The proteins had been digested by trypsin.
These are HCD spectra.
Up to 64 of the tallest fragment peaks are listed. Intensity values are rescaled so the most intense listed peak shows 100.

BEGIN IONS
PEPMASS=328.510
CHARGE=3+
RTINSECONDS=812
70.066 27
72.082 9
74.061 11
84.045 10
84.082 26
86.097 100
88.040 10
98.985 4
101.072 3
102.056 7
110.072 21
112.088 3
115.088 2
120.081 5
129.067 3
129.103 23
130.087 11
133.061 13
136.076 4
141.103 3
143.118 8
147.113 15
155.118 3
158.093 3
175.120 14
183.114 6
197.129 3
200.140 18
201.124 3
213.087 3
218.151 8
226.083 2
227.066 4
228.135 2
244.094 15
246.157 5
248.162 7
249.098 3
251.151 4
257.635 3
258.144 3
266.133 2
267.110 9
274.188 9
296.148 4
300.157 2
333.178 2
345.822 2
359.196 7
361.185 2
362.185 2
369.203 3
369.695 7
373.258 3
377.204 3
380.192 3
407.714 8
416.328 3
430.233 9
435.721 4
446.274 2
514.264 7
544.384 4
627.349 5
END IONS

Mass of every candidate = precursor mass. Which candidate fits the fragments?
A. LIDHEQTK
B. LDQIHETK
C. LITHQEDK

B, i.e. LDQIHETK. The matched b and y ions number 4 for A, 8 for B and 3 for C.

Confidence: high
Marked peaks: 147.113 y1; 74.061 y1 2+; 248.162 y2; 377.204 y3; 514.264 y4; 257.635 y4 2+; 627.349 y5; 435.721 y7 2+; 129.103 y1-H2O; 130.087 y1-NH3; 359.196 y3-H2O; 369.203 y6-H2O 2+; 369.695 y6-NH3 2+; 201.124 a2; 362.185 internal IHE-H2O; 380.192 internal IHE; 84.045 imm(E-H2O); 84.082 imm(K-NH3); 86.097 imm(L/I); 88.040 imm(D); 101.072 imm(Q); 102.056 imm(E); 110.072 imm(H)